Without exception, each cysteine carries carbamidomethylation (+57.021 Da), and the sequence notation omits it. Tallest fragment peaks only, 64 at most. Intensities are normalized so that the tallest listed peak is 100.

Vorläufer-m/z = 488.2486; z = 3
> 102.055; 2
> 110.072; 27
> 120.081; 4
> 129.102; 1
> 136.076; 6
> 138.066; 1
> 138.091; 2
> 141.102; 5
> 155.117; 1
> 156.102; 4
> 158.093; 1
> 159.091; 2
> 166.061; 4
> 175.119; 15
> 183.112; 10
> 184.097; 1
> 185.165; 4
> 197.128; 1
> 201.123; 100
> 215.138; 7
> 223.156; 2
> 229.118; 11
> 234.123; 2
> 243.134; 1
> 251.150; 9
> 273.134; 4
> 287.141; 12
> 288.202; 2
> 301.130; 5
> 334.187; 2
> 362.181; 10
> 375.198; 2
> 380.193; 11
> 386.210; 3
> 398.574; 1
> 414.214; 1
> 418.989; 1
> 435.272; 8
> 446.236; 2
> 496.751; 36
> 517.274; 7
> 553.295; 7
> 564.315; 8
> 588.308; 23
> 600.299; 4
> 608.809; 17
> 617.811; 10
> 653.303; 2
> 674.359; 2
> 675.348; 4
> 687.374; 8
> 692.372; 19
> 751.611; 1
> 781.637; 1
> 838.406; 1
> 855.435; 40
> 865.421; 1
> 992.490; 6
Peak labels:
175.12: y1+
288.20: y2+
435.27: y3+
564.32: y4+
692.37: y5+
855.44: y6+
992.49: y7+
496.75: y7++
553.30: y8++
617.81: y9++
674.36: y10++
229.12: b2+
158.09: y1-NH3+
675.35: y5-NH3+
838.41: y6-NH3+
608.81: y9-H2O++
201.12: a2+
215.14: internal LE-CO
223.16: internal LH-CO
243.13: internal LE
251.15: internal LH
273.13: internal HY-CO
301.13: internal HY
362.18: internal ELH-H2O
380.19: internal ELH
414.21: internal LHY
102.06: imm(E)
110.07: imm(H)
120.08: imm(F)
136.08: imm(Y)
Peptide: DLELHYQEFIR (prob. 99%)
Modifications: none; Molecular formula: C67H99N17O20; Calculated mass: 1461.7252 Da; Mass error: -0.9 ppm; Explained intensity: 78%; Protein match: Desmoplakin (DSP, P15924); Residues: 582-592; Protein's organism: Homo sapiens; Stretches of unproven order: none

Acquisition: The sample is from Homo sapiens. Conditions of this sample: run type: fraction series; strain: Hep3B; material: cells; health: hepatocellular carcinoma; method: Q Exactive, data-dependent LC-MS/MS; fraction: fraction 4. Fragmentation = HCD.